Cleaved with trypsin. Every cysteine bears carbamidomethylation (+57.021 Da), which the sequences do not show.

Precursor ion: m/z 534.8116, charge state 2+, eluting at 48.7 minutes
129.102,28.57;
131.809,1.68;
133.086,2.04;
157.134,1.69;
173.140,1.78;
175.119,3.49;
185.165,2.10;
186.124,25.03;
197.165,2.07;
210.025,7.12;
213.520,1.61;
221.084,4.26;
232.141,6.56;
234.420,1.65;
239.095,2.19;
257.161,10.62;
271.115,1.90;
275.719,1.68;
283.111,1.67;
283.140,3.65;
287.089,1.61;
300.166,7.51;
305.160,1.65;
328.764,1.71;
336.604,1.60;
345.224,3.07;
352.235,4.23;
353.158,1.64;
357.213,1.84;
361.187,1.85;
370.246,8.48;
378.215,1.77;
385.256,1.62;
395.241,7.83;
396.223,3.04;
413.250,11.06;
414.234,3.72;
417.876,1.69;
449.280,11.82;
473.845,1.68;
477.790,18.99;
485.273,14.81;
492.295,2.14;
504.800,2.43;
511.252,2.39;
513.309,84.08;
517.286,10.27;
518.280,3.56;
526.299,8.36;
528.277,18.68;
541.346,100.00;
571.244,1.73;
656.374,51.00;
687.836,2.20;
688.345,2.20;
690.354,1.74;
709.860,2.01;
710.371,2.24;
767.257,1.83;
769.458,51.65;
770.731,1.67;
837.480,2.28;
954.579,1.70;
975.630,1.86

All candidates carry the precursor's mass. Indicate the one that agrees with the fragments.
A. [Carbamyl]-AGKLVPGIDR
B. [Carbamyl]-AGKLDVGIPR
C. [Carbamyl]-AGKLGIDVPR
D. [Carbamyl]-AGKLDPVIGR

Choice D, [Carbamyl]-AGKLDPVIGR.

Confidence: 85%
What each peak is: 175.12 y1; 232.14 y2; 345.22 y3; 541.35 y5; 656.37 y6; 769.46 y7; 449.28 y8²⁺; 954.58 y9; 477.79 y9²⁺; 300.17 b3; 413.25 b4; 528.28 b5; 837.48 b8; 283.14 b3-NH3; 395.24 b4-H2O; 396.22 b4-NH3; 511.25 b5-NH3; 385.26 a4; 526.30 precursor-NH3²⁺; 186.12 int(GK); 357.21 int(KLD); 414.23 int(GKLD)